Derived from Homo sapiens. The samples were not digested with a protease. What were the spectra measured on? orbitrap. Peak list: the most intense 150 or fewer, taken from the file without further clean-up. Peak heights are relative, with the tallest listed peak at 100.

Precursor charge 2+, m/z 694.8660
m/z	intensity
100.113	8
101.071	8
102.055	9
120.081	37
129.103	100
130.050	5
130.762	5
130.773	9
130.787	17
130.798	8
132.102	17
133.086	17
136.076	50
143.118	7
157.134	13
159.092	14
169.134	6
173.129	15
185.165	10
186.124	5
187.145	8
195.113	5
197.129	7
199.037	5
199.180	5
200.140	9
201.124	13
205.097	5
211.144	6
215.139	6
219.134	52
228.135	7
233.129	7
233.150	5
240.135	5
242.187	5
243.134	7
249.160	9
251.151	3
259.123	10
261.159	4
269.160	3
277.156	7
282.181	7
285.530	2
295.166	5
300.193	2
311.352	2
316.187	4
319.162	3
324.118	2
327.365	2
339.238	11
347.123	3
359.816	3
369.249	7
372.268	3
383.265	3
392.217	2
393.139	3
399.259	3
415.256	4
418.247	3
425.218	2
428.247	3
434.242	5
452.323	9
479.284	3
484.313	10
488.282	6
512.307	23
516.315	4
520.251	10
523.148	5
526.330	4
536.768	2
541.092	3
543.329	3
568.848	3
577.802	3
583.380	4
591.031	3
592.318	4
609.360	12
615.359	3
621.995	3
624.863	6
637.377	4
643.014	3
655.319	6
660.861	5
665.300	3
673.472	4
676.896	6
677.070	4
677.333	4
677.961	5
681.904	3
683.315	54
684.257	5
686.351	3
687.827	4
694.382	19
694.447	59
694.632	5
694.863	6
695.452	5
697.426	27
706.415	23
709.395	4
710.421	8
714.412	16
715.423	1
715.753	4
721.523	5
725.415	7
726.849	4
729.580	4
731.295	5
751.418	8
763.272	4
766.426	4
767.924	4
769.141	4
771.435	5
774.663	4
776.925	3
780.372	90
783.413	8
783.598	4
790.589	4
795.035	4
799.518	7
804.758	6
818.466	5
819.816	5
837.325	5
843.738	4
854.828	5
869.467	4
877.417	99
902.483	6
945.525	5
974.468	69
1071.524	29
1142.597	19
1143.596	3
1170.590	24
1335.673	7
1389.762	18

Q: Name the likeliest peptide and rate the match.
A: SRFEYPPPPVSL
ID confidence: 0.99

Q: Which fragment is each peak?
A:
102.06  E immonium
120.08  F immonium
132.10  y1
136.08  Y immonium
169.13  internal-PV-CO
195.11  internal-PP
197.13  internal-PV
201.12  y2-H2O
219.13  y2
300.19  y3-H2O
415.26  y4
512.31  y5
520.25  b4
609.36  y6
655.32  a5
665.30  b5-H2O
683.32  b5
686.35  parent-NH3²⁺
694.86  parent²⁺
706.42  y7
780.37  b6
869.47  y8
877.42  b7
974.47  b8
1071.52  b9
1142.60  a10
1143.60  a10+i
1170.59  b10

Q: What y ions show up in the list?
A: y1, y2, y4, y5, y6, y7 and y8.

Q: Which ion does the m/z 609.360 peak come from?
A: For m/z 609.360, the assignment is y6: the last 6 residues (PPPVSL), charge 1+.

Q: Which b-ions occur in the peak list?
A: b4, b5, b6, b7, b8, b9 and b10.

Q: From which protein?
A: Probable E3 ubiquitin-protein ligase IRF2BPL (IRF2BPL, Q9H1B7), residues 169 to 180.